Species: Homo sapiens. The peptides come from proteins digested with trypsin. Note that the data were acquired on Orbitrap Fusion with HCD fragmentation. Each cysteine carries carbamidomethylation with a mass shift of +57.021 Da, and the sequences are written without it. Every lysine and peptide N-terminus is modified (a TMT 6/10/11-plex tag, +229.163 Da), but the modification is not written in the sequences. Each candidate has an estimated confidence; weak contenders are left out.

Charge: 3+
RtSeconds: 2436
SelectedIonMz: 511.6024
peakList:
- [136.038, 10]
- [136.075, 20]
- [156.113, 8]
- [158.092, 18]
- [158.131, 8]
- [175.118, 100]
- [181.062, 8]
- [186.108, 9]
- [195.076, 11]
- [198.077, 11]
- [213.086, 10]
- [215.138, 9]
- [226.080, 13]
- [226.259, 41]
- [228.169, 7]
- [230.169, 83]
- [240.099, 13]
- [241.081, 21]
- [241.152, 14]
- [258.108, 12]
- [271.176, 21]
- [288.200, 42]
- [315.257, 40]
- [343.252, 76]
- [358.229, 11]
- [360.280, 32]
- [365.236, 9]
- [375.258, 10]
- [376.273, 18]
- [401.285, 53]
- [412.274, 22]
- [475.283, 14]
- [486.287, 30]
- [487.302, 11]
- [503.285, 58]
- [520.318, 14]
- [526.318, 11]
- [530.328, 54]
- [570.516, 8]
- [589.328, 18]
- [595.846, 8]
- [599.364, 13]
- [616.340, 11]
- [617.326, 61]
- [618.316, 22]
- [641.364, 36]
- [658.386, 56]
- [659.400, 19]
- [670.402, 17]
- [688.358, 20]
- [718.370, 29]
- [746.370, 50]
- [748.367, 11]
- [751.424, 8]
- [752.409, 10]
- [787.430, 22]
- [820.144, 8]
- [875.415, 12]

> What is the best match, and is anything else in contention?
1. LCNEEQELLR	0.99

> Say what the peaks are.
y1-NH3	158.09
y1	175.12
tag ion	230.17
int EQ-H2O	240.10
int EQ	258.11
y2-NH3	271.18
y2	288.20
a1	315.26
b1	343.25
y3	401.29
a2	475.28
b2	503.29
y4	530.33
a3	589.33
b3	617.33
y5-NH3	641.36
y5	658.39
a4	718.37
b4	746.37
y6	787.43
b5	875.42

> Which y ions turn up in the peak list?
y1, y2, y3, y4, y5 and y6.